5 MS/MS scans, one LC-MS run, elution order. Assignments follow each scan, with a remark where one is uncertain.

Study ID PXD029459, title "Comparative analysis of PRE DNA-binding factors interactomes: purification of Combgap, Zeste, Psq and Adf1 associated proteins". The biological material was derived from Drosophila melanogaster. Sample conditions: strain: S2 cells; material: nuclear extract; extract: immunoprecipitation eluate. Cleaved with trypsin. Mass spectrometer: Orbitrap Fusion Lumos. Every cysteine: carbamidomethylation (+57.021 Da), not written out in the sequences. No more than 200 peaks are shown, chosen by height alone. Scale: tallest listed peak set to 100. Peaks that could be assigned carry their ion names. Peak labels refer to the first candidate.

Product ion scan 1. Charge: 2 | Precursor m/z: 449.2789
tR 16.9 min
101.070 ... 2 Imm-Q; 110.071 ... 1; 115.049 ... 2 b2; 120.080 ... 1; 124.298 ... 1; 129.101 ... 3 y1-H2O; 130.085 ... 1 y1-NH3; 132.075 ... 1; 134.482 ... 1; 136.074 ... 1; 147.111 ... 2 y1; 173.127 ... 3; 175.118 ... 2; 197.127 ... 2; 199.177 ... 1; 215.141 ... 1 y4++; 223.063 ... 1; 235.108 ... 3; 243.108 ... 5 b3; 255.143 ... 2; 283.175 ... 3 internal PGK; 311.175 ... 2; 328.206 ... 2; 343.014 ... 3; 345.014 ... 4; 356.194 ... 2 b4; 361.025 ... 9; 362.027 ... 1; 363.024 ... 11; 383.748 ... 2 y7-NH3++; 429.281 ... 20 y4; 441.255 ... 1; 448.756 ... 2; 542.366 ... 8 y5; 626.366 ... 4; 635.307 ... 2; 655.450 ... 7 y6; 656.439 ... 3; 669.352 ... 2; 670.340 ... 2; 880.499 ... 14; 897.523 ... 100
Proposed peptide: GGQILPGKK
Confidence in the match: firm
Modifications: none; Intensity explained: 25%; Protein's organism: Drosophila melanogaster; Order not shown by the fragments: P6-K8

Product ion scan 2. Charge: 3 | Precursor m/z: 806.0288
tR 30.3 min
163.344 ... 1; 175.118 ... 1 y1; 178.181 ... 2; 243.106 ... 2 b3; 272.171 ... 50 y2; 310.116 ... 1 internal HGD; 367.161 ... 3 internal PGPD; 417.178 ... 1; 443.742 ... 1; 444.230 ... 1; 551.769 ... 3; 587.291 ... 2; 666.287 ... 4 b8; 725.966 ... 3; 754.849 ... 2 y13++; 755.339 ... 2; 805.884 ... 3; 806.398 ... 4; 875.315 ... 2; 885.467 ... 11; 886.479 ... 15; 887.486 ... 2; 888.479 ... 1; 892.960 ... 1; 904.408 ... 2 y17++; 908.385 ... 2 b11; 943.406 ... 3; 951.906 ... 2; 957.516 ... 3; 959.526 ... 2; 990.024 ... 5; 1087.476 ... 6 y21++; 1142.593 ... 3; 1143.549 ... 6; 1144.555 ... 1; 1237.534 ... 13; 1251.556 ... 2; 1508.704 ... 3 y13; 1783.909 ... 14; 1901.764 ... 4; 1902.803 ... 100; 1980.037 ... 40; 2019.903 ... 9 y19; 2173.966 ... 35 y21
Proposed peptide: GGQPGPDGGGQPGAYTYQFHGDPR
Confidence in the match: good
Modifications: none; Intensity explained: 32%; Protein's organism: Drosophila melanogaster; Order not shown by the fragments: G1-Q3, P4-G5, P6-D7, G9-Q11, P12-D22

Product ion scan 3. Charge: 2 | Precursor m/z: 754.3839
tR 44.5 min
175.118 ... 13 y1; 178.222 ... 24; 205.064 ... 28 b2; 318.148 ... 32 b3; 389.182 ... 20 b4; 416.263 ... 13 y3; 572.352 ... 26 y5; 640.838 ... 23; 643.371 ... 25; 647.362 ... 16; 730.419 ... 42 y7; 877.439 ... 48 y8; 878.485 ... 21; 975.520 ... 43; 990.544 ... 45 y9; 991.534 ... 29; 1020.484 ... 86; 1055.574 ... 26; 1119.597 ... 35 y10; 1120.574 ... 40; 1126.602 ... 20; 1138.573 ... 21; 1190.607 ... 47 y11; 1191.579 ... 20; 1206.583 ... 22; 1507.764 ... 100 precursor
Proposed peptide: GM[+15.9949]LAELM[+15.9949]SAGVLQR
Confidence in the match: firm
Modifications: oxidation on M2 and oxidation on M7; Intensity explained: 52%; Protein's organism: Drosophila melanogaster; Order not shown by the fragments: G1-M2, S8-A9, G10-V11, L12-Q13

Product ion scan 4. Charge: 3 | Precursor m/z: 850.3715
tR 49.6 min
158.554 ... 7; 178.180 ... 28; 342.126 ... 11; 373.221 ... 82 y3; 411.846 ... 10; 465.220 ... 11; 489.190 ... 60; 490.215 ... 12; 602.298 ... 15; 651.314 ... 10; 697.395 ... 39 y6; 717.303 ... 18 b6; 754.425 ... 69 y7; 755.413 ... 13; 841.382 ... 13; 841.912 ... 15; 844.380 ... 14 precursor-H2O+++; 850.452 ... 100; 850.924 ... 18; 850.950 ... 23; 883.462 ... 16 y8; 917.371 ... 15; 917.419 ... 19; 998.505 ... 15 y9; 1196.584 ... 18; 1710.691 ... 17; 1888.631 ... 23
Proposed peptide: IDPEFDPYSQDDEDEGPNLPTR
Confidence in the match: good
Modifications: none; Intensity explained: 37%; Protein's organism: Drosophila melanogaster; Order not shown by the fragments: I1-D6, P7-E13, P17-L19, P20-R22

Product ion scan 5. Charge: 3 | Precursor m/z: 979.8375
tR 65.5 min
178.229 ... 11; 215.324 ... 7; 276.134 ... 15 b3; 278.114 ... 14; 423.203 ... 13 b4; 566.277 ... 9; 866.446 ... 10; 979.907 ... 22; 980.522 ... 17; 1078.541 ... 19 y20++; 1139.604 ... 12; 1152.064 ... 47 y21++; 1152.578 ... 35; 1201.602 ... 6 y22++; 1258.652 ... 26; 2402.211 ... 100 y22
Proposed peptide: GFAFIVFTNTEAIDKVSAADEHIINSK
Confidence in the match: tentative